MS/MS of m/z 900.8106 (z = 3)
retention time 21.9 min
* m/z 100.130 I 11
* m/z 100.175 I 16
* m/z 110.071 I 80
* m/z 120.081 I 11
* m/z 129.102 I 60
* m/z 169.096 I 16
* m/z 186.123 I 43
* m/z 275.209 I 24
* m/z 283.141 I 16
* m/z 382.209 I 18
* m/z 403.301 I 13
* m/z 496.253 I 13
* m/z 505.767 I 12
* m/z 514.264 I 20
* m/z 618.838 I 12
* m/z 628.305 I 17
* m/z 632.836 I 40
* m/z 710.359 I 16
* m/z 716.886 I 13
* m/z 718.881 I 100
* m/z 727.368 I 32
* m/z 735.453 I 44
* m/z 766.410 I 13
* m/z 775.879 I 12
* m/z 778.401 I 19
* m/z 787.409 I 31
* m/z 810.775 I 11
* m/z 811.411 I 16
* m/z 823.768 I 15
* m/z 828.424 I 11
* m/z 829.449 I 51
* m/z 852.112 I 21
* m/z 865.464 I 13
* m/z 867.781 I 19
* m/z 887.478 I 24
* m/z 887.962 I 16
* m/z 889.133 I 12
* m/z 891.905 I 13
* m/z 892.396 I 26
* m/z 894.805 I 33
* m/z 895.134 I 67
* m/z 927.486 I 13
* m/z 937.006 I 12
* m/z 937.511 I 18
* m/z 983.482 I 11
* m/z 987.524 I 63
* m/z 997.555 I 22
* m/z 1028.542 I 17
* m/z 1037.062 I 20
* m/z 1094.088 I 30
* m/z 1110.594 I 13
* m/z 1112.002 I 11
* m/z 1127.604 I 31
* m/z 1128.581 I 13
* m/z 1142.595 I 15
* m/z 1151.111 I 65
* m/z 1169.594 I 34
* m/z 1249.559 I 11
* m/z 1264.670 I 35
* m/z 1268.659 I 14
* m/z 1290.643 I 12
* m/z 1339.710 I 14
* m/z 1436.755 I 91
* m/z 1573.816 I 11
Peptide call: VDGKNNVTVTVHPAVGDFDGFQKKK
Confidence: near certain, 99%
Other candidates: nothing close
Taxon: Akkermansia muciniphila
Neutral mass: 2699.410 Da
Order taken from the database: G3-K4, G16-D17, F18-D19, G20-Q22
Annotated peaks: 110.07 imm H; 120.08 imm F; 129.10 y1-H2O; 169.10 int(PA); 186.12 int(GK); 275.21 y2; 382.21 b4-H2O; 403.30 y3; 496.25 b5-H2O; 505.77 b10-H2O²⁺; 514.26 b5; 628.31 b6; 632.84 b12²⁺; 710.36 b7-NH3; 716.89 b14²⁺; 718.88 y13²⁺; 727.37 b7; 735.45 y6; 766.41 b15²⁺; 778.40 y14-H2O²⁺; 787.41 y14²⁺; 828.42 b8; 829.45 y23³⁺; 867.78 y24³⁺; 887.48 y16²⁺; 894.81 prec-H2O³⁺; 895.13 prec-NH3³⁺; 927.49 b9; 937.01 y17²⁺; 937.51 y17²⁺ isotope; 983.48 b19²⁺; 987.52 y18²⁺; 997.56 y8; 1028.54 b10; 1037.06 y19²⁺; 1094.09 y20²⁺; 1110.59 b11-NH3; 1127.60 b11; 1142.60 y21-NH3²⁺; 1151.11 y21²⁺; 1169.59 y10; 1264.67 b12; 1268.66 y11; 1339.71 y12; 1436.76 y13; 1573.82 y14

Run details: Species sampled: Akkermansia muciniphila ATCC BAA-835. Protein cleavage by trypsin. Instrument: Orbitrap Exploris 480, HCD.